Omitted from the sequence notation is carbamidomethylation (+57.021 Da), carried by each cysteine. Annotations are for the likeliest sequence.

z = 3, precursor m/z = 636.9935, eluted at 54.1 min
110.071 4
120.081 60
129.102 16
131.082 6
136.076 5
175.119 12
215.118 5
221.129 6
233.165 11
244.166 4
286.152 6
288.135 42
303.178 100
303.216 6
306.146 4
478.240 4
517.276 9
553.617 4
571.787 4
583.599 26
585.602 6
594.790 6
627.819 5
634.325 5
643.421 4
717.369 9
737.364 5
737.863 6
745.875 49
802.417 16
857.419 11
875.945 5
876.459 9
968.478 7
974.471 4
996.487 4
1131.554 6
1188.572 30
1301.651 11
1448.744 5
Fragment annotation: y2 = 303.18 | imm F = 120.08 | y12++ = 745.88 | b3-H2O = 288.14 | y13++ = 802.42 | y1 = 175.12 | y7 = 857.42 | y11++ = 717.37 | y4 = 517.28 | a2 = 131.08 | y2-NH3 = 286.15 | b13-NH3++ = 737.86 | y12-NH3++ = 737.36 | imm Y = 136.08 | y14++ = 875.95 | y8-NH3 = 996.49 | b3 = 306.15 | y9++ = 571.79
Best match: GTFIGYKERPQDVDQR
Probability: 99%
Modifications: none | Mass error: +5.1 ppm | Matched intensity: 66% | Backbone bonds with an ion: 9 of 15 | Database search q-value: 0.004 | Protein: RAC-alpha serine/threonine-protein kinase (AKT1, P31749) | Location: 33-48 | Species: Homo sapiens | Observed mass: 1907.959 Da | Specificity: one end was not made by the enzyme

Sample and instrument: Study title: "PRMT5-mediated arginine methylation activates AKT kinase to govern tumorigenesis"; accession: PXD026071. Sample organism: Homo sapiens. Conditions of this sample: strain: HEK293T; material: cells; genotype: HA-AKT1 overexpression; time: 48 h post transfection; extract: HA immunoprecipitation, AKT1 gel band. Proteins were subjected to digestion with trypsin. The fragmentation method was HCD, and the measurements were made on Orbitrap Fusion Lumos.